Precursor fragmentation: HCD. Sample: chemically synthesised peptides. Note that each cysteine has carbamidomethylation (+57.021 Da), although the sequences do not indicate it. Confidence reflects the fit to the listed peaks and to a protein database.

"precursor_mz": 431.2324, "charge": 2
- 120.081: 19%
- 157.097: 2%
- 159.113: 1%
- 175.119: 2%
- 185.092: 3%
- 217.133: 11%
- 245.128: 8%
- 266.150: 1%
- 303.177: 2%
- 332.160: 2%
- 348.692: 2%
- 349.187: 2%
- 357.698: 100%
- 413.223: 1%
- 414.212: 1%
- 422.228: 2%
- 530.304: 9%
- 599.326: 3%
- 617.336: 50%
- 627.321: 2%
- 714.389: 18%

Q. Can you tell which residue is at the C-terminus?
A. Arginine, written R.

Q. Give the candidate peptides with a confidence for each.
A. FPSVQQR
Assignment confidence: 99%

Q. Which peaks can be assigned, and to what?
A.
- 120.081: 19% imm F
- 157.097: 2% int. PS-CO
- 159.113: 1% n/a
- 175.119: 2% y1
- 185.092: 3% int. PS
- 217.133: 11% a2
- 245.128: 8% b2
- 266.150: 1% n/a
- 303.177: 2% y2
- 332.160: 2% b3
- 348.692: 2% y6-H2O(2+)
- 349.187: 2% y6-NH3(2+)
- 357.698: 100% y6(2+)
- 413.223: 1% b4-H2O
- 414.212: 1% y3-NH3
- 422.228: 2% p-H2O(2+)
- 530.304: 9% y4
- 599.326: 3% y5-H2O
- 617.336: 50% y5
- 627.321: 2% n/a
- 714.389: 18% y6

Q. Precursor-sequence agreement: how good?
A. -0.2 ppm, based on a calculated m/z of 431.2325.